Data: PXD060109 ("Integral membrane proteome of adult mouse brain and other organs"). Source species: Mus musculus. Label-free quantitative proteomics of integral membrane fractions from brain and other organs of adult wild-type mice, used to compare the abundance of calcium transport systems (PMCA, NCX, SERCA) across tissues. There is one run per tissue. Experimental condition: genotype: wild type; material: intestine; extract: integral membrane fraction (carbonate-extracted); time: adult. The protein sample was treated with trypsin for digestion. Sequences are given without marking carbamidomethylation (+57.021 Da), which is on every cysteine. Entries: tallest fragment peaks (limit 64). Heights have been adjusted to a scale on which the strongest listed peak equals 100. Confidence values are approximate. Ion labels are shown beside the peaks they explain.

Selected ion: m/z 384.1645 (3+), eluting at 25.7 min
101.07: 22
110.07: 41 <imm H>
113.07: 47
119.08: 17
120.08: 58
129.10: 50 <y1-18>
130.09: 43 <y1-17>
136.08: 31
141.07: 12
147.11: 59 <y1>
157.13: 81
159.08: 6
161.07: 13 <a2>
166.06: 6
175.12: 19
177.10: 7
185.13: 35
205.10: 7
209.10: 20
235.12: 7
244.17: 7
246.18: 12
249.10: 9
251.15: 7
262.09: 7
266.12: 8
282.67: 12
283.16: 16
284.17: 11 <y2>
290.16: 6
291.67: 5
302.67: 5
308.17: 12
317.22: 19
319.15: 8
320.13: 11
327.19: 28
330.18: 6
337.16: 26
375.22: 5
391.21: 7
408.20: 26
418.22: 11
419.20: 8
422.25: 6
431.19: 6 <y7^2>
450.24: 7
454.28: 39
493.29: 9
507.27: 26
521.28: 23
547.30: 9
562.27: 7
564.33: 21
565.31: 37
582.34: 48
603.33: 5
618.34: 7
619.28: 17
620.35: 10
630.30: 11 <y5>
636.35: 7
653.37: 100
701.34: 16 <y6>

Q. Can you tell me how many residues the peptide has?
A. Its length is 10 residues.

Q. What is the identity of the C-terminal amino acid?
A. Lysine, written K.

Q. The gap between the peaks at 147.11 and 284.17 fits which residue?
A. Measured gap 137.06 versus residue mass 137.06: a match to histidine (H).

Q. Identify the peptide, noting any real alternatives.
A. GMTCASCVHK
Reliability: firm

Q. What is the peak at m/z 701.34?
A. What appears at m/z 701.34 is y6, namely the last 6 residues (ASCVHK), charge 1+.

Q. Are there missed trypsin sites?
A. No site was missed.